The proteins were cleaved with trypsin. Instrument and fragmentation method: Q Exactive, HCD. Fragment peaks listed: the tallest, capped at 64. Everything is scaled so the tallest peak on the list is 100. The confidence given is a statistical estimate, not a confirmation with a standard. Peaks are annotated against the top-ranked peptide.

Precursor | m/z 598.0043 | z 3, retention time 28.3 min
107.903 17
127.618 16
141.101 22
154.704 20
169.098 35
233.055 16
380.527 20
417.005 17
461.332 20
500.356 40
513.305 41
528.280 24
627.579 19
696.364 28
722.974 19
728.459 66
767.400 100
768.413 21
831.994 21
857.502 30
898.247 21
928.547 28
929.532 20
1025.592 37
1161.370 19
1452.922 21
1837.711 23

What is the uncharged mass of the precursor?
By the relation M = (m/z − 1.00728) × 3, M is 1790.991 Da.

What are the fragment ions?
int(AP-CO) = 141.101 | int(AP) = 169.098 | y(4) = 500.356 | y(9)++ = 513.305 | b(5) = 528.280 | b(7) = 696.364 | y(6) = 728.459 | b(8) = 767.400 | y(15)++ = 768.413 | y(7) = 857.502 | y(8) = 928.547 | y(9) = 1025.592

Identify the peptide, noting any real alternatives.
KQEAAPAAPAEEVVLLR
Certainty: 0.99
Next best: none close

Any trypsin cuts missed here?
1, on the C-terminal side of K1.

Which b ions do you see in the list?
b5, b7 and b8.

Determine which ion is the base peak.
The ion b(8) accounts for m/z 767.400: the first 8 residues (KQEAAPAA), charge 1+.

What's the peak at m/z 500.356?
That peak, m/z 500.356, is y(4): the last 4 residues (VLLR), charge 1+.